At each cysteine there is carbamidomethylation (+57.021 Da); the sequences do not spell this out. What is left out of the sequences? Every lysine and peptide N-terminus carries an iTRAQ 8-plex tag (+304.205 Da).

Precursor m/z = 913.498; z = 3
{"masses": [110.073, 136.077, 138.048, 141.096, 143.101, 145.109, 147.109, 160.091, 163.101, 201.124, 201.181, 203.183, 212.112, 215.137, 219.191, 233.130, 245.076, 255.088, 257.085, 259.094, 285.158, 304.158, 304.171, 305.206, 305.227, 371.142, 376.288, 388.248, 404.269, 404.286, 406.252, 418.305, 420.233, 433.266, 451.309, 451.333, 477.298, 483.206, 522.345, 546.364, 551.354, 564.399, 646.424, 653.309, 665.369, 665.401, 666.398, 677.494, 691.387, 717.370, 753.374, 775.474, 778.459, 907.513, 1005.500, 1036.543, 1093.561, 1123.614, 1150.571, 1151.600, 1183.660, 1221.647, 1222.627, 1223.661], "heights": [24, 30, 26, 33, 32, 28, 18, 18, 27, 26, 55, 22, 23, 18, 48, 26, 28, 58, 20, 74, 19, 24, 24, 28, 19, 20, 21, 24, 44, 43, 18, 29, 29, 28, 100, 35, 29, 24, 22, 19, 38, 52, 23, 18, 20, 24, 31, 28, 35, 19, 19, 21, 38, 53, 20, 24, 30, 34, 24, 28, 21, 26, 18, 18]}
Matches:
1. VFNLEEGGAFTFSGADDLLK	90%
Chemical formula: C111[13C]14H192N28[15N]2O38 | Theoretical neutral mass: 2737.4424 Da | Backbone bonds with an ion: 8 of 19 | Residues whose order the peaks leave open: L4-E5, G7-A9, F10-D17, L19-K20
Peak identities: 564.399 = y2, 677.494 = y3, 404.286 = b1, 551.354 = b2, 665.401 = b3, 907.513 = b5, 1036.543 = b6, 1221.647 = b9, 775.474 = y4-NH3, 388.248 = y4-NH3++, 376.288 = a1

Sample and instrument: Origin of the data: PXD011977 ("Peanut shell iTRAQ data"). The sample derives from Arachis hypogaea. Digestion protease: trypsin. The experiment used TripleTOF 5600 as its mass spectrometer.